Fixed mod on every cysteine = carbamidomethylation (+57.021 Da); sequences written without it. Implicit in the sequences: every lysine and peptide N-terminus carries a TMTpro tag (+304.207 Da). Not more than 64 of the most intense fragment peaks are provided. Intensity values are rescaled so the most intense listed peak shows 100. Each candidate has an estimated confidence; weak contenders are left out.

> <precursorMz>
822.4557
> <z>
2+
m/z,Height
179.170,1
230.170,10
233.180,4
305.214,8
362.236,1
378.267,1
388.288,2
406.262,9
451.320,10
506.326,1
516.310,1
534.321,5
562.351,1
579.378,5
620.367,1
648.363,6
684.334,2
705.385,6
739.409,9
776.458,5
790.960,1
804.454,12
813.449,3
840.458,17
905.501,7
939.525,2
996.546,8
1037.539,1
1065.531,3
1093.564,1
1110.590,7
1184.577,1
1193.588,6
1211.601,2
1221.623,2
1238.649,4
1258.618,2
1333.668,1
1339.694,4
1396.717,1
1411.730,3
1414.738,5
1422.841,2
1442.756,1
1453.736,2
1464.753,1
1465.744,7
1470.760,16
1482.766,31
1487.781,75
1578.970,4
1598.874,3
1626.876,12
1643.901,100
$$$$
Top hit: TQNGVTCQK
Confidence: 0.99
Chemical formula: C56[13C]14H120N16[15N]4O22S | Monoisotopic mass: 1642.8958 Da | Share of listed intensity explained: 55% | Cleavages seen: 8 of 8 | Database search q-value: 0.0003 | Species: Python bivittatus | Measured neutral mass: 1642.897 Da | Order taken from the database: none
Fragment ions: 1643.901: p, 840.458: y4, 804.454: b5, 451.320: y1, 406.262: b1, 739.409: y3, 305.214: tag ion, 996.546: y6, 1110.590: y7, 905.501: b6, 648.363: b3, 1193.588: b8, 705.385: b4, 534.321: b2, 776.458: a5, 579.378: y2, 1238.649: y8, 1065.531: b7, 813.449: p-H2O++, 1221.623: y8-NH3, 939.525: y5, 1037.539: a7, 620.367: a3, 378.267: a1, 516.310: b2-H2O, 506.326: a2, 1093.564: y7-NH3, 562.351: y2-NH3

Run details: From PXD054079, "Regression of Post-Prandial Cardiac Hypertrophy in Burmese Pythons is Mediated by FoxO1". The sample was obtained from Python bivittatus. Conditions of this sample: material: heart ventricle tissue; mixed: pooled feeding timepoints (TMT multiplex). Proteins were proteolysed with trypsin. The data come from Q Exactive HF-X. Note that fragments of known charge are reported as if singly charged.